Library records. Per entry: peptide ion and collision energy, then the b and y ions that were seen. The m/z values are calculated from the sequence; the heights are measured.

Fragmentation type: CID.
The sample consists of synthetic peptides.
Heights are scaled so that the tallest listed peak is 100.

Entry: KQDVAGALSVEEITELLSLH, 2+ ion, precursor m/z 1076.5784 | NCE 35
[1369.7209,100.0] (y12)
[783.4359,64.4] (b8)
[1183.6205,62.3] (y10)
[1997.0801,54.8] (b19)
[1482.8051,50.4] (y13)
[1610.8635,48.2] (y15)
[969.5364,47.6] (b10)
[1796.9640,45.9] (b17)
[1681.9006,39.3] (y16)
[1340.7056,38.3] (b13)
[1282.6890,37.6] (y11)
[812.4512,36.6] (y7)
[1054.5779,31.9] (y9)
[870.4680,29.9] (b9)
[670.3519,29.7] (b7)
[1683.8800,25.7] (b16)
[1570.7959,24.9] (b15)
[582.3610,22.6] (y5)
[925.5353,22.3] (y8)
[1098.5790,22.3] (b11)
[1227.6216,20.8] (b12)
[1883.9961,18.8] (b18)
[1553.8422,17.9] (y14)
[356.1928,17.2] (y3)
[542.2933,17.1] (b5)
[1780.9691,16.1] (y17)
[1441.7533,14.6] (b14)
[1895.9961,14.6] (y18)
[711.4036,14.4] (y6)
[842.4436,14.0] (b16²⁺)
[469.2769,13.4] (y4)
[1012.5309,13.2] (y19²⁺)
[471.2562,11.6] (b4)
[785.9016,8.7] (b15²⁺)
[372.1878,8.2] (b3)
[942.5016,8.0] (b18²⁺)
[599.3148,7.8] (b6)
[777.4247,6.1] (y14²⁺)
[841.4540,5.8] (y16²⁺)
[721.3803,4.5] (b14²⁺)
[999.0437,4.5] (b19²⁺)
[948.5016,2.6] (y18²⁺)
[614.3144,2.3] (b12²⁺)
[685.3641,1.9] (y12²⁺)
[485.2718,1.6] (b10²⁺)
[592.3139,1.0] (y10²⁺)
[549.7931,0.9] (b11²⁺)

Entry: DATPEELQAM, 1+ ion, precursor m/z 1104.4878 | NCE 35
[955.4367,100.0] (b9)
[817.3760,67.1] (y7)
[884.3996,41.0] (b8)
[756.3410,22.5] (b7)
[918.4237,16.8] (y8)
[643.2570,5.6] (b6)
[720.3232,3.2] (y6)
[591.2807,2.1] (y5)
[462.2381,1.2] (y4)
[989.4608,1.0] (y9)
[514.2144,0.5] (b5)
[349.1540,0.4] (y3)
[385.1718,0.1] (b4)

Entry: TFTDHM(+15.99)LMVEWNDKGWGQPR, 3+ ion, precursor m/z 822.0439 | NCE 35
[801.8777,100.0] (y13²⁺)
[700.3525,63.6] (y6)
[622.3020,40.1] (y10²⁺)
[1000.4669,35.5] (y16²⁺)
[1221.5278,23.7] (b10)
[736.3575,20.0] (y12²⁺)
[1057.5173,20.0] (y9)
[1057.9803,20.0] (y17²⁺)
[858.4197,19.0] (y14²⁺)
[643.3311,17.5] (y5)
[457.2518,16.8] (y4)
[1092.4852,16.7] (b9)
[931.9374,15.3] (y15²⁺)
[749.2923,13.9] (b6)
[414.7274,13.2] (y7²⁺)
[943.4744,12.9] (y8)
[602.2569,12.2] (b5)
[862.3763,10.5] (b7)
[529.2623,10.4] (y9²⁺)
[993.4169,9.8] (b8)
[472.2408,9.8] (y8²⁺)
[686.8233,9.4] (y11²⁺)
[1096.9801,9.4] (b18²⁺)
[828.4475,8.8] (y7)
[704.3073,7.9] (b11²⁺)
[1145.5065,6.7] (b19²⁺)
[272.1717,6.6] (y2)
[1182.0385,5.7] (y19²⁺)
[761.3287,5.0] (b12²⁺)
[249.1234,5.0] (b2)
[1372.6393,4.9] (y11)
[400.2303,4.8] (y3)
[1243.5967,4.5] (y10)
[1032.9508,4.3] (b17²⁺)
[882.8896,4.0] (b14²⁺)
[465.1980,3.8] (b4)
[611.2676,3.8] (b10²⁺)
[1636.6770,3.3] (b13)
[350.1711,3.0] (b3)
[1471.7076,2.4] (y12)
[1407.6072,1.8] (b11)
[375.1498,1.4] (b6²⁺)
[497.2121,1.1] (b8²⁺)
[322.1692,1.0] (y5²⁺)
[1521.6501,0.9] (b12)
[301.6321,0.8] (b5²⁺)
[1602.7482,0.8] (y13)
[911.4004,0.5] (b15²⁺)
[818.8422,0.2] (b13²⁺)

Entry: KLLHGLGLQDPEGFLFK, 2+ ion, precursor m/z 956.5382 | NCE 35
[837.4505,100.0] (y7)
[1075.6259,94.5] (b10)
[883.4854,30.9] (b16²⁺)
[892.4907,19.0] (y16²⁺)
[1420.7471,18.7] (y13)
[1250.6416,17.2] (y11)
[809.9512,17.1] (b15²⁺)
[779.4066,16.3] (y14²⁺)
[611.3552,9.8] (y5)
[662.4348,8.3] (b6)
[835.9487,8.0] (y15²⁺)
[492.3293,7.9] (b4)
[832.5403,7.9] (b8)
[1301.7212,7.6] (b12)
[753.4092,7.2] (b14²⁺)
[1505.8110,5.5] (b14)
[1557.8060,4.9] (y14)
[1618.8951,4.8] (b15)
[1363.7256,4.8] (y12)
[1080.5360,4.4] (y9)
[719.4563,3.9] (b7)
[1193.6201,3.5] (y10)
[407.2653,3.2] (y3)
[549.3508,2.0] (b5)
[960.5989,1.9] (b9)
[554.3337,1.8] (y4)
[294.1812,1.7] (y2)
[1765.9636,1.3] (b16)
[1358.7427,1.3] (b13)
[355.2704,1.2] (b3)
[740.3978,1.2] (y6)
[651.3643,0.9] (b12²⁺)
[710.8772,0.8] (y13²⁺)
[1172.6786,0.6] (b11)
[679.8750,0.6] (b13²⁺)
[1670.8900,0.6] (y15)
[597.3137,0.5] (y10²⁺)
[1783.9741,0.5] (y16)
[538.3166,0.4] (b10²⁺)
[540.7717,0.3] (y9²⁺)
[480.8031,0.2] (b9²⁺)
[682.3665,0.2] (y12²⁺)

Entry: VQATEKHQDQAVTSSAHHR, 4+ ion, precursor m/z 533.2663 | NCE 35
[634.9771,100.0] (y17³⁺)
[508.5865,22.3] (b14³⁺)
[611.2980,18.0] (y16³⁺)
[520.2739,12.9] (y4)
[228.1343,11.9] (b2)
[519.2542,11.1] (b9²⁺)
[737.3507,6.8] (y13²⁺)
[606.9625,6.1] (b17³⁺)
[607.3059,6.1] (y5)
[604.7920,5.1] (y11²⁺)
[449.2368,5.0] (y3)
[491.9029,4.6] (y13³⁺)
[795.3856,4.3] (y7)
[299.1714,4.1] (b3)
[668.3362,4.0] (b12²⁺)
[668.8213,4.0] (y12²⁺)
[547.2785,3.8] (y10²⁺)
[398.1964,3.3] (y7²⁺)
[694.3380,3.1] (y6)
[618.8020,3.0] (b11²⁺)
[479.5758,2.9] (b13³⁺)
[652.6488,2.8] (b18³⁺)
[447.7307,2.7] (y8²⁺)
[483.2492,2.4] (y9²⁺)
[312.1779,2.3] (y2)
[577.6154,2.2] (y15³⁺)
[461.7407,1.7] (b8²⁺)
[175.1190,1.5] (y1)
[718.8600,1.2] (b13²⁺)
[347.6726,1.2] (y6²⁺)
[304.1566,1.2] (y5²⁺)
[446.2166,1.1] (y12³⁺)
[657.3566,1.0] (b6)
[225.1220,1.0] (y3²⁺)
[762.3761,1.0] (b14²⁺)
[583.2834,0.9] (b10²⁺)
[841.4106,0.8] (b16²⁺)
[894.4540,0.7] (y8)
[865.9195,0.6] (y15²⁺)
[389.1914,0.6] (b10³⁺)
[397.7114,0.5] (b7²⁺)
[260.6406,0.5] (y4²⁺)
[561.2762,0.5] (b16³⁺)
[400.2191,0.5] (b4)
[965.4911,0.4] (y9)
[365.1881,0.3] (y10³⁺)
[265.4767,0.3] (b7³⁺)
[794.4155,0.2] (b7)
[1037.5011,0.2] (b9)
[322.5019,0.2] (y9³⁺)
[1436.7129,0.1] (b13)
[329.1819,0.1] (b6²⁺)
[1093.5497,0.1] (y10)
[916.4434,0.1] (y16²⁺)
[308.1629,0.1] (b8³⁺)
[534.6012,0.1] (y14³⁺)
[537.5972,0.1] (b15³⁺)
[1208.5767,0.1] (y11)
[203.1068,0.1] (y5³⁺)

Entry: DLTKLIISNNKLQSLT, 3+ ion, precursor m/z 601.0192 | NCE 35
[841.4960,100.0] (b15²⁺)
[741.4379,47.0] (b13²⁺)
[784.9540,46.2] (b14²⁺)
[561.3243,13.3] (y5)
[797.5131,12.1] (b7)
[556.8192,11.6] (b10²⁺)
[786.9696,10.9] (y14²⁺)
[677.4086,10.0] (b12²⁺)
[684.4291,9.7] (b6)
[502.7722,4.8] (y9²⁺)
[559.3142,3.8] (y10²⁺)
[320.1816,3.3] (y3)
[442.7762,2.6] (b8²⁺)
[448.2402,2.5] (y4)
[620.8666,2.4] (b11²⁺)
[229.1183,2.2] (b2)
[998.5881,2.0] (b9)
[884.5452,2.0] (b8)
[843.5117,1.6] (y15²⁺)
[571.3450,1.6] (b5)
[459.2562,1.4] (y8²⁺)
[689.4192,1.3] (y6)
[803.4622,1.3] (y7)
[233.1496,1.2] (y2)
[330.1660,1.0] (b3)
[399.2602,0.9] (b7²⁺)
[736.4457,0.8] (y13²⁺)
[672.3983,0.7] (y12²⁺)
[499.7977,0.7] (b9²⁺)
[917.5051,0.7] (y8)
[458.2609,0.6] (b4)
[1004.5371,0.6] (y9)
[1112.6310,0.5] (b10)
[1240.7260,0.2] (b11)
[342.7182,0.1] (b6²⁺)
[1353.8101,0.1] (b12)
[286.1761,0.1] (b5²⁺)
[402.2347,0.1] (y7²⁺)
[615.8563,0.1] (y11²⁺)

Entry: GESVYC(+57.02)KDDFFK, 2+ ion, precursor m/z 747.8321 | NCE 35
[654.8001,100.0] (y10²⁺)
[1122.4924,59.4] (y8)
[959.4291,43.5] (y7)
[1054.4146,34.2] (b9)
[556.2766,28.2] (y4)
[441.2496,26.6] (y3)
[939.3876,22.2] (b8)
[561.7499,22.1] (y8²⁺)
[671.3035,18.1] (y5)
[799.3985,17.8] (y6)
[611.2841,15.3] (y9²⁺)
[1201.4830,15.2] (b10)
[1348.5514,14.3] (b11)
[294.1812,7.2] (y2)
[274.1034,5.1] (b3)
[1308.5929,4.3] (y10)
[1221.5609,4.2] (y9)
[480.2182,2.8] (y7²⁺)
[696.2657,2.2] (b6)
[373.1718,1.9] (b4)
[824.3607,1.9] (b7)
[719.3214,1.7] (y11²⁺)
[536.2351,1.4] (b5)
[601.2451,1.2] (b10²⁺)
[674.7794,0.5] (b11²⁺)
[470.1975,0.3] (b8²⁺)
[527.7109,0.3] (b9²⁺)
[400.2029,0.3] (y6²⁺)

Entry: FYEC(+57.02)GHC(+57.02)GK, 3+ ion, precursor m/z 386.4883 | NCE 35
[506.1760,100.0] (b8²⁺)
[424.1629,66.8] (y7²⁺)
[311.1390,12.1] (b2)
[359.6416,10.5] (y6²⁺)
[364.1649,4.4] (y3)
[558.2453,3.1] (y5)
[718.2759,2.2] (y6)
[501.2238,1.2] (y4)
[204.1343,1.1] (y2)
[440.1816,1.1] (b3)
[279.6263,1.1] (y5²⁺)
[251.1156,0.7] (y4²⁺)
[147.1128,0.4] (y1)
[397.6500,0.4] (b6²⁺)
[847.3185,0.1] (y7)
[477.6653,0.1] (b7²⁺)
[600.2123,0.1] (b4)
[657.2337,0.1] (b5)
[794.2927,0.1] (b6)

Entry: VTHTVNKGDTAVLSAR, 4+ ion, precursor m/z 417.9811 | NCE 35
[562.7884,100.0] (b11²⁺)
[612.3226,93.9] (b12²⁺)
[446.2455,70.2] (b13³⁺)
[446.2722,70.2] (y4)
[333.1881,56.8] (y3)
[408.5508,55.5] (b12³⁺)
[223.6397,24.0] (y4²⁺)
[175.1190,18.1] (y1)
[375.5280,13.8] (b11³⁺)
[545.3406,13.1] (y5)
[273.1739,13.1] (y5²⁺)
[475.2562,8.7] (b14³⁺)
[246.1561,8.6] (y2)
[527.2698,7.3] (b10²⁺)
[201.1234,4.9] (b2)
[668.8646,4.9] (b13²⁺)
[338.1823,2.7] (b3)
[167.0977,2.3] (y3²⁺)
[509.2880,2.2] (y10²⁺)
[326.6743,2.2] (b6²⁺)
[269.6528,1.9] (b5²⁺)
[666.3675,1.8] (y13²⁺)
[318.1664,1.8] (b9³⁺)
[439.2299,1.7] (b4)
[652.3413,1.5] (b6)
[490.2671,1.5] (y14³⁺)
[538.2984,1.4] (b5)
[445.2405,1.3] (y9²⁺)
[476.7460,1.3] (b9²⁺)
[616.3777,1.1] (y6)
[359.2163,0.8] (y7²⁺)
[566.3094,0.8] (y11²⁺)
[1017.5687,0.4] (y10)
[444.5808,0.3] (y13³⁺)
[837.4577,0.3] (b8)
[1124.5695,0.2] (b11)
[220.1186,0.2] (b4²⁺)

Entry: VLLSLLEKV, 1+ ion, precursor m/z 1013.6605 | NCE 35
[768.4866,100.0] (b7)
[526.3599,69.4] (b5)
[896.5815,65.4] (b8)
[639.4440,50.9] (b6)
[688.4240,42.1] (y6)
[914.5921,37.0] (y8)
[801.5081,30.8] (y7)
[488.3079,28.2] (y4)
[413.2758,24.3] (b4)
[601.3920,19.3] (y5)
[375.2238,6.7] (y3)
[326.2438,5.4] (b3)